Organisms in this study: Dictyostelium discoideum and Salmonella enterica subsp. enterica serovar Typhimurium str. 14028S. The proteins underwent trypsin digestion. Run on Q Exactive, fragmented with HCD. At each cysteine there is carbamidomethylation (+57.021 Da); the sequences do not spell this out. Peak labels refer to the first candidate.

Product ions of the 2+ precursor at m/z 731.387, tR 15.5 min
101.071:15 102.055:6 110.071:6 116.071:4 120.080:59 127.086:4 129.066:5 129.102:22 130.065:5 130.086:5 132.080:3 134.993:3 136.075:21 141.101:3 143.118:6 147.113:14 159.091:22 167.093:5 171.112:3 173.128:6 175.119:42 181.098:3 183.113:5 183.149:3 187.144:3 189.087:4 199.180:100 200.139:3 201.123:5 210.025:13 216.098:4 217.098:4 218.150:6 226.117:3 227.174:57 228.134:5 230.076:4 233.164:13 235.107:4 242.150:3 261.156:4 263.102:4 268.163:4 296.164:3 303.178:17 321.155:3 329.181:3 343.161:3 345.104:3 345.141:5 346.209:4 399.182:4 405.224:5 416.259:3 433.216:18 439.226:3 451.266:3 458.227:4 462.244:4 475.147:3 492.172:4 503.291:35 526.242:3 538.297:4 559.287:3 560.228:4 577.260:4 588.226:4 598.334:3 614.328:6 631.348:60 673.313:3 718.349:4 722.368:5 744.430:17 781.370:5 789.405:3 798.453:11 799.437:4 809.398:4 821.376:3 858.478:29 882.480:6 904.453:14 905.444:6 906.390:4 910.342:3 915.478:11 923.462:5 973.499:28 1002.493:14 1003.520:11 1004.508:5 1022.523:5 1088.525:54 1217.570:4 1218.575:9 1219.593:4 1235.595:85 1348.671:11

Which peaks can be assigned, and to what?
y1 (175.119); y2 (303.178); y3 (416.259); y4 (503.291); y5 (631.348); y6 (744.430); y7 (858.478); y8 (973.499); y9 (1088.525); y10 (1235.595); y11 (1348.671); b2 (227.174); y5-NH3 (614.328); y10-NH3 (1218.575); a2 (199.180); internal SI-CO (173.128); internal SI-H2O (183.113); internal NI-CO (200.139); internal SI (201.123); internal QS (216.098); internal NI (228.134); internal DN (230.076); internal LF-CO (233.164); internal FD-CO (235.107); internal IQ (242.150); internal LF (261.156); internal FD (263.102); internal IQS (329.181); internal DNI (343.161); internal DDN (345.104); internal FDDN (492.172); Imm-Q (101.071); Imm-F (120.080)

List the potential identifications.
1. ILFDDNIQSIQR 99%